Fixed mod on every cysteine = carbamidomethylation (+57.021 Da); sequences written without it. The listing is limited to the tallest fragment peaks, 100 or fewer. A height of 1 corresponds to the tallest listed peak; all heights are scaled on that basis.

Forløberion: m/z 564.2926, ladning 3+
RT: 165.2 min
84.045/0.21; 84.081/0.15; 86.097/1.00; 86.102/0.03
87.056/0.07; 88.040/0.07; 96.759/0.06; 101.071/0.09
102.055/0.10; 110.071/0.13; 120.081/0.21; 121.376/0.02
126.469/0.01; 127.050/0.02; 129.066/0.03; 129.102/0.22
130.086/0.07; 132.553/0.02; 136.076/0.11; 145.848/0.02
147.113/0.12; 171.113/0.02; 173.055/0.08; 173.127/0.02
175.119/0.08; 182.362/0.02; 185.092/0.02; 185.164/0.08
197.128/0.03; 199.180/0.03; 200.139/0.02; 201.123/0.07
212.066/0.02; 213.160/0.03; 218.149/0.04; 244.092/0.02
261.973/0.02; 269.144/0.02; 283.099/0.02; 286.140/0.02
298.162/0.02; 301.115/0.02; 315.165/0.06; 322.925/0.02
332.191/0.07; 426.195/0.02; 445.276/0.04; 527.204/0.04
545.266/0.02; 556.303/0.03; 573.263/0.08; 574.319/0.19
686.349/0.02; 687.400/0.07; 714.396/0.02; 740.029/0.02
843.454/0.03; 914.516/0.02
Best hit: EGKEFLGDQIELNAK - very high, 99%
Mods: none; Theoretical neutral mass: 1689.8574 Da; Protein match: Uncharacterized protein (TRIADDRAFT_64030, B3S004); Position in protein: 20-34
Peak identities: imm. E-H2O 84.045; imm. K-NH3 84.081; imm. L/I 86.097; imm. N 87.056; imm. D 88.040; imm. Q 101.071; a1 102.055; imm. F 120.081; y1-H2O 129.102; y1-NH3 130.086; y1 147.113; internal LG 171.113; internal GD 173.055; y2-H2O 200.139; y2-NH3 201.123; y2 218.149; internal DQ 244.092; internal LGD 286.140; internal GDQ 301.115; b3 315.165; y3 332.191; b4-H2O 426.195; y4 445.276; y5-H2O 556.303; b5-H2O 573.263; y5 574.319; b6-H2O 686.349; y6 687.400

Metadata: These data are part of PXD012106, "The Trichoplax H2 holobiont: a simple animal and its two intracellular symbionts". The sample analysed here came from Trichoplax sp. H2. The sample: material: whole animals. The digesting enzyme was trypsin. MS instrument: Q Exactive | fragmentation: HCD.